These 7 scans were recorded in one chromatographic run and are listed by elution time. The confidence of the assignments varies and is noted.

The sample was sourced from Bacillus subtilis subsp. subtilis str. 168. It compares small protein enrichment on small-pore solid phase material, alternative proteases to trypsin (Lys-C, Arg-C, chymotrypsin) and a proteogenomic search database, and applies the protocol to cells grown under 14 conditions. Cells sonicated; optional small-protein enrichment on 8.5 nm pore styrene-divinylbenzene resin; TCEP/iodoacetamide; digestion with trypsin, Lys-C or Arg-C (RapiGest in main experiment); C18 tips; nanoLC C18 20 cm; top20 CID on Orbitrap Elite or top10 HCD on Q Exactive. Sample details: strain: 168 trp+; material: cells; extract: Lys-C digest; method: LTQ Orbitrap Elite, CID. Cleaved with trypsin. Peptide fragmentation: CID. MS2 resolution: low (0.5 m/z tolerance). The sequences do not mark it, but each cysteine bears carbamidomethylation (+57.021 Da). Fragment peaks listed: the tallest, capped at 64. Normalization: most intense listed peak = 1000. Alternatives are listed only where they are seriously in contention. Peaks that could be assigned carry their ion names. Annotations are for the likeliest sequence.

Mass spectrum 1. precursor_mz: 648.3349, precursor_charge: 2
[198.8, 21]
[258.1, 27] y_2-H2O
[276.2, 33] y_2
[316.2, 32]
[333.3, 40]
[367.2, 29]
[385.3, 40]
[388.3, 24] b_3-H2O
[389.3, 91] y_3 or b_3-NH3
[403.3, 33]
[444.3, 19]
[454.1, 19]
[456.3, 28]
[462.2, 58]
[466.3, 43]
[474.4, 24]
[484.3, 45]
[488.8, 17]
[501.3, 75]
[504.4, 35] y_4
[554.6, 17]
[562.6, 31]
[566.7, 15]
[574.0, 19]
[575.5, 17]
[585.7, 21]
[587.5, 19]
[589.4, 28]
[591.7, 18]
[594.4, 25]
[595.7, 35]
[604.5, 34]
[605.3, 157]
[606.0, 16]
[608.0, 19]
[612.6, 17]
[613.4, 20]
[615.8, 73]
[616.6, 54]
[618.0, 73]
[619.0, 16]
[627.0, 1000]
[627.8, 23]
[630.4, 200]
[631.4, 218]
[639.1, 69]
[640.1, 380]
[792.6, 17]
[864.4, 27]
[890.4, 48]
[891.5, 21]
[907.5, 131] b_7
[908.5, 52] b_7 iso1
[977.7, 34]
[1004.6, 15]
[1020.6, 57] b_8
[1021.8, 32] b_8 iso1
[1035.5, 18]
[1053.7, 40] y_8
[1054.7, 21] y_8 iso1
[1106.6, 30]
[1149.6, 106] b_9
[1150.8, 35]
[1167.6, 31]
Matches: {"[Carbamyl]-AKYTREDIEK": "80%", "AK[Carbamyl]YTREDIEK": "10%"}
Localization is not certain.

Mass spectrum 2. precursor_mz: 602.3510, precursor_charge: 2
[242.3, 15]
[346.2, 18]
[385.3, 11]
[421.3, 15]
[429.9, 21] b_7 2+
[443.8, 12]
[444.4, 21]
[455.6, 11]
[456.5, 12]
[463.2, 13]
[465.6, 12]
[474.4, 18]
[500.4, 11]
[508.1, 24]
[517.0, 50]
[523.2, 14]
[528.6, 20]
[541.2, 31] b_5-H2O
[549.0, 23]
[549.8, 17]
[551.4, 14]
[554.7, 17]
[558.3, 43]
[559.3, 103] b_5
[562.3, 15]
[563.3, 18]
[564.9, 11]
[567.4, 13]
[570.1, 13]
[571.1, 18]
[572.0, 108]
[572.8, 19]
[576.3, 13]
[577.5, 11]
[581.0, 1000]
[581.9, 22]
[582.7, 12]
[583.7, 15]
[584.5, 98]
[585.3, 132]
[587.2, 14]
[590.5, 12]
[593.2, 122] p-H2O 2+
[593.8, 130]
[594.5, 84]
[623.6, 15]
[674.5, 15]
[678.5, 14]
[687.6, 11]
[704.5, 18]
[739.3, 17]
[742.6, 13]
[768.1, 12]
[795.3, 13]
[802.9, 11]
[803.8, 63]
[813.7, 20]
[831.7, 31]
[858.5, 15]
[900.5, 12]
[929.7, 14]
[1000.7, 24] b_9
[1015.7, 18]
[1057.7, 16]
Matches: {"RIAAFQK[Carbamyl]AAGK": "85%"}

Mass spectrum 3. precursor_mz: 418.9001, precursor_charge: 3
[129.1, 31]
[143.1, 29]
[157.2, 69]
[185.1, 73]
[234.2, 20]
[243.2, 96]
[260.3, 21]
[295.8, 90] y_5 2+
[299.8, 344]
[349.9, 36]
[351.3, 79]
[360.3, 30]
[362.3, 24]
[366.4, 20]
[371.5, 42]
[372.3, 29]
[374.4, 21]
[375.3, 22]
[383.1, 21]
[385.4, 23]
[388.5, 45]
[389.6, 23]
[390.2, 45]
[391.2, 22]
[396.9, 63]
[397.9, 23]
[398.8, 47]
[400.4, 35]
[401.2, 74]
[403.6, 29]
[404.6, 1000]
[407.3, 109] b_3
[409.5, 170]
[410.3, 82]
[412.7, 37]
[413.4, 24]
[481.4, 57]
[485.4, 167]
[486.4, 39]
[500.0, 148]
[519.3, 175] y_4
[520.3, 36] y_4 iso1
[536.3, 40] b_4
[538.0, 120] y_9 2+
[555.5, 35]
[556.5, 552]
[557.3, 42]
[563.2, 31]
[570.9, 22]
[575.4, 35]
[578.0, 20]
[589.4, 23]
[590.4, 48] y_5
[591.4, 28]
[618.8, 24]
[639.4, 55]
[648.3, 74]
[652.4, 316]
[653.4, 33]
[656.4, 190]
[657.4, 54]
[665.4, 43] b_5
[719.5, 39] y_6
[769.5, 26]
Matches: {"[Carbamyl]-HLIEEAFKPK": "40%"}

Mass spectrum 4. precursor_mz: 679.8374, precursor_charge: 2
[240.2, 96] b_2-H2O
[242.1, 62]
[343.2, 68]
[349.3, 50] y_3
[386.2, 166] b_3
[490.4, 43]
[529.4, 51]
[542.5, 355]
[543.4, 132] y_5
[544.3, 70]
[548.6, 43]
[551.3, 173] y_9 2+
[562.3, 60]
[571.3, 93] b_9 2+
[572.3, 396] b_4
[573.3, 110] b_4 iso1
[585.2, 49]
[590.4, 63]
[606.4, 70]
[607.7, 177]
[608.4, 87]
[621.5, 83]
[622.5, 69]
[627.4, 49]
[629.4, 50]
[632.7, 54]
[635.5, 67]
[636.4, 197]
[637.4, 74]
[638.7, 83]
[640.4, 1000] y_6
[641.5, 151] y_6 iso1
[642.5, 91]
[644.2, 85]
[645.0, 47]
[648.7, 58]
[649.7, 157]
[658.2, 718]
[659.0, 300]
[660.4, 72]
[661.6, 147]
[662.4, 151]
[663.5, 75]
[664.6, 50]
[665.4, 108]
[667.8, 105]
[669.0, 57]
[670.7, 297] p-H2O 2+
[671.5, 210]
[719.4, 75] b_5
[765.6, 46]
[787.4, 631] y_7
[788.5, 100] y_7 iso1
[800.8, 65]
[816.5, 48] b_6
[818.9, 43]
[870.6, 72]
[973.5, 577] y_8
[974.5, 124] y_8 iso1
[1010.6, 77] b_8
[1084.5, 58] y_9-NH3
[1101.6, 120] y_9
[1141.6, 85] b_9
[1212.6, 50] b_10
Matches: {"[Carbamyl]-TIQWFPGHMAK": "90%"}

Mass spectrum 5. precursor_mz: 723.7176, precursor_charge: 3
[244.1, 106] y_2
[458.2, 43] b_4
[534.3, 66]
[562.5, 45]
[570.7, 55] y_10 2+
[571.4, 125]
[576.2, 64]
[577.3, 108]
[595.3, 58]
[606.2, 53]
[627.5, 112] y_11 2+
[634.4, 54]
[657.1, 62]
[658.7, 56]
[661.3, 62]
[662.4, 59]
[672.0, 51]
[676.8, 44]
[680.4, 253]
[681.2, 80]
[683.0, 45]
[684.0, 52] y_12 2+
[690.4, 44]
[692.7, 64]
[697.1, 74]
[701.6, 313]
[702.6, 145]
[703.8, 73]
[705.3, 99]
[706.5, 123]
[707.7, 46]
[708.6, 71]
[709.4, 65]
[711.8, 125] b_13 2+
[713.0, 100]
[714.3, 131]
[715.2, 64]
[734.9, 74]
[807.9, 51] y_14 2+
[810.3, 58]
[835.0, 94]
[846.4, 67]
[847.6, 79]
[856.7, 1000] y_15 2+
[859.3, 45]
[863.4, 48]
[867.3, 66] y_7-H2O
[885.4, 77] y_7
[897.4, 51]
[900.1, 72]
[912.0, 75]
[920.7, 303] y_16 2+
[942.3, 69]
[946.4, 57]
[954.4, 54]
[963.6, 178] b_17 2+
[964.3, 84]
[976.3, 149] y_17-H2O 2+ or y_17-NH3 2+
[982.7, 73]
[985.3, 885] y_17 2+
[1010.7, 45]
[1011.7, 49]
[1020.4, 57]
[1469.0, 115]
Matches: {"TVEQPFTILSAPHFK[Carbamyl]ADPK": "65%"}

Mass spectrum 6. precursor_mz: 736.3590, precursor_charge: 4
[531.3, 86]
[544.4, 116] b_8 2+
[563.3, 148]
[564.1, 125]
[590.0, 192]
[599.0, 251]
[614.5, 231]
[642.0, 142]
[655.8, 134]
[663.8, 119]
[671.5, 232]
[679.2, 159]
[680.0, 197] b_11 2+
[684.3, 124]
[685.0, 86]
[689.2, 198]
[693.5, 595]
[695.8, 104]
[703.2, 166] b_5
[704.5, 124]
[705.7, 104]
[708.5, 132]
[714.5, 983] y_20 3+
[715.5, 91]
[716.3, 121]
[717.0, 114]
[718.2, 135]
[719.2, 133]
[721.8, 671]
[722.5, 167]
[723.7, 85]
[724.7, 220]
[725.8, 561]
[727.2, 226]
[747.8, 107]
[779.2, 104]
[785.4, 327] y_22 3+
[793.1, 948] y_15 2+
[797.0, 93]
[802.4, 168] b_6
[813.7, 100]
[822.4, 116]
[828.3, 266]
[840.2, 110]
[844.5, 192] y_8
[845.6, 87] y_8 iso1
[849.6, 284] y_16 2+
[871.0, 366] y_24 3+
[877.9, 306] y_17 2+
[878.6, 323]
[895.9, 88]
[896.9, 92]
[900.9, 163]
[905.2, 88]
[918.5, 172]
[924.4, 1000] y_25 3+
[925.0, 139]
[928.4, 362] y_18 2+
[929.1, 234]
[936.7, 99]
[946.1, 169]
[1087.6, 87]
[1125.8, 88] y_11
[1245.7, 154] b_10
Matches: {"[Carbamyl]-ECQELVERTGIDCLAPALGSVHGPYK": "70%"}

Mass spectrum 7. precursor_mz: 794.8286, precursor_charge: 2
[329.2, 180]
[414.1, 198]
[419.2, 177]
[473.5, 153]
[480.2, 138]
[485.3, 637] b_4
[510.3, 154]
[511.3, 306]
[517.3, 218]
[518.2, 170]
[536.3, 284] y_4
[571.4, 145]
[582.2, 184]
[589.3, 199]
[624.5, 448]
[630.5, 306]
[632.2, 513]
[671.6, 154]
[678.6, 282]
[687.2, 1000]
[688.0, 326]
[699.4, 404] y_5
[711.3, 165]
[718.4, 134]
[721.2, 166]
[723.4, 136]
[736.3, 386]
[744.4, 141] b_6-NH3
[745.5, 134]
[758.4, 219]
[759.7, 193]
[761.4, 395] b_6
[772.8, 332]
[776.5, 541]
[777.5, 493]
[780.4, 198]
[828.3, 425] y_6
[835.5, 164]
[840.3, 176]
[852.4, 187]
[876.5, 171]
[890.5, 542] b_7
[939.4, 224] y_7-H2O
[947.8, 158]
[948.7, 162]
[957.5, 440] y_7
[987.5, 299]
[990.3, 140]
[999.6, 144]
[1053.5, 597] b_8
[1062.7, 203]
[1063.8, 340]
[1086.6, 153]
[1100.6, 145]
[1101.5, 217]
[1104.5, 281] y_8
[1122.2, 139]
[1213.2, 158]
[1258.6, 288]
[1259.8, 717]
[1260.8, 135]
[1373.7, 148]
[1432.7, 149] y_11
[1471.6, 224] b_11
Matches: {"[Carbamyl]-LQEAFEEYCEEV": "90%"}